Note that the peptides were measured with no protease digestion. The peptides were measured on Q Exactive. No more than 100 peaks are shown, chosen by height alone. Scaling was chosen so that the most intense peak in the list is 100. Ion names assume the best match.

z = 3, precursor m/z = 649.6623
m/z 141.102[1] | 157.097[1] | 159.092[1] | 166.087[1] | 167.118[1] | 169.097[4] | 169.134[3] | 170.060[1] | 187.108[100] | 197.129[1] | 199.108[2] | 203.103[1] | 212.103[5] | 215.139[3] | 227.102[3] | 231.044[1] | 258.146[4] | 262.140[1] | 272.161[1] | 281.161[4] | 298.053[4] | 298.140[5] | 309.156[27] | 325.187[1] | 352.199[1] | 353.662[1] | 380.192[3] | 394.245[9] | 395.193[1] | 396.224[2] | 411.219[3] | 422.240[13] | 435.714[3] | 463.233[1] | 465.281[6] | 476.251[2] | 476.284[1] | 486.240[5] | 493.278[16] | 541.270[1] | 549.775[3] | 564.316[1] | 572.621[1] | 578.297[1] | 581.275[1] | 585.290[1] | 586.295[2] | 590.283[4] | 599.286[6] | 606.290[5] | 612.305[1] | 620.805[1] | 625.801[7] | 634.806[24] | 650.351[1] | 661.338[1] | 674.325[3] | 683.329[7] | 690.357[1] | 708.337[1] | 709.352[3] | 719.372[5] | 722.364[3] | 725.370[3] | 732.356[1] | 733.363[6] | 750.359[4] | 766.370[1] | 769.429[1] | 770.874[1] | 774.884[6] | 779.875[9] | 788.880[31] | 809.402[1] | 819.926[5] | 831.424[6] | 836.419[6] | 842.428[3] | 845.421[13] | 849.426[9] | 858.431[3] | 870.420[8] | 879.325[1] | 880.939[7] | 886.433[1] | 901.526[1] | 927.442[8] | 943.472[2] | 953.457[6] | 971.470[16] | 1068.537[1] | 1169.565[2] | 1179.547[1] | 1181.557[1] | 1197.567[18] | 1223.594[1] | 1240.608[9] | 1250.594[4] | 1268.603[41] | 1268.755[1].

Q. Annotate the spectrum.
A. 187.11 = y2 +PA, 258.15 = y3 +A, 586.30 = b5, 733.36 = b6 +F, 870.42 = b7 +H, 435.71 = b7 2+, 971.47 = b8 +T, 486.24 = b8 2+, 1197.57 = b10 +PE, 599.29 = b10 2+, 1268.60 = b11 +A, 634.81 = b11 2+, 683.33 = b12 2+ +P, 788.88 = b14 2+ +PN, 845.42 = b15 2+ +L, 880.94 = b16 2+ +A, 169.10 = y2-H2O, 953.46 = b8-H2O, 1179.55 = b10-H2O, 590.28 = b10-H2O 2+, 1250.59 = b11-H2O, 625.80 = b11-H2O 2+, 674.33 = b12-H2O 2+, 779.88 = b14-H2O 2+, 836.42 = b15-H2O 2+, 842.43 = a7, 943.47 = a8, 1169.57 = a10, 1240.61 = a11, 199.11 = internal TP, 212.10 = internal PN, 227.10 = internal PE, 298.14 = internal PEA, 309.16 = internal PPN, 325.19 = internal PNL, 380.19 = internal APPN, 395.19 = internal PEAP, 396.22 = internal PNLA, 422.24 = internal PPNL, 493.28 = internal PPNLA, 606.29 = internal PEAPPN

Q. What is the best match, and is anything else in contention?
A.
1) EQRATFHTPEAPPNLAPA (0.99)

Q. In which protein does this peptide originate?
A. G-protein-signaling modulator 3 (Gpsm3, Q3U1Z5, Mus musculus), residues 78 to 95 (other genes whose proteins hold it: 1).

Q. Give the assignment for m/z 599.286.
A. m/z 599.286 is b10 2+: the first 10 residues (EQRATFHTPE), charge 2+.

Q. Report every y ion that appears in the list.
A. y2 and y3.